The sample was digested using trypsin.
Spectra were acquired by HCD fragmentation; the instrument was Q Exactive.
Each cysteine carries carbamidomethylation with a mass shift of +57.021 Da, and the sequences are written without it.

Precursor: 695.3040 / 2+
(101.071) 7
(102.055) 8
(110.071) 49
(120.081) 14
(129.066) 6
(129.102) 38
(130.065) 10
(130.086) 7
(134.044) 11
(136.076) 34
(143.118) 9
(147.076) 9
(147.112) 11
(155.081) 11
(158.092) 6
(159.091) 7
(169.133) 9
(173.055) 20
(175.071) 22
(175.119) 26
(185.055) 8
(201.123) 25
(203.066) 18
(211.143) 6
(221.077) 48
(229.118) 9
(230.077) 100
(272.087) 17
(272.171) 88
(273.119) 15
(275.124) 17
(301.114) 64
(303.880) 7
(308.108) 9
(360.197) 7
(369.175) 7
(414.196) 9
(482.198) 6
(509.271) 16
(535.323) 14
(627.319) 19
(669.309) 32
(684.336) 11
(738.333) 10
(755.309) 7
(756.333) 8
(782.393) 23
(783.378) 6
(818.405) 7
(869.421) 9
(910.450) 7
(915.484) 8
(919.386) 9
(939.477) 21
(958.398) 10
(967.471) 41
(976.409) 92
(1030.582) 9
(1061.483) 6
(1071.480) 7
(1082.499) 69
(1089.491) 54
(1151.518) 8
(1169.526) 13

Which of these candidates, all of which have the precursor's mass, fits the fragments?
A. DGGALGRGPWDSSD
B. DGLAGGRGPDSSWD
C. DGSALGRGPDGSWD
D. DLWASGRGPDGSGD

Result: A, DGGALGRGPWDSSD. b and y ions matched to peaks: 15 for A, 7 for B, 2 for C and 2 for D.

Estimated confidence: 99%
Peaks accounted for: y1 134.044, y2 221.077, y3 308.108, y8 919.386, y9 976.409, y10 1089.491, b2 173.055, b3 230.077, b4 301.114, b5 414.196, b7 627.319, b8 684.336, b10 967.471, b11 1082.499, b12 1169.526, y2-H2O 203.066, y9-H2O 958.398, y10-H2O 1071.480, b12-H2O 1151.518, a4 273.119, a10 939.477, int. GA-CO 101.071, int. GA 129.066, int. SS-CO 147.076, int. GP 155.081, int. SS 175.071, immonium W 159.091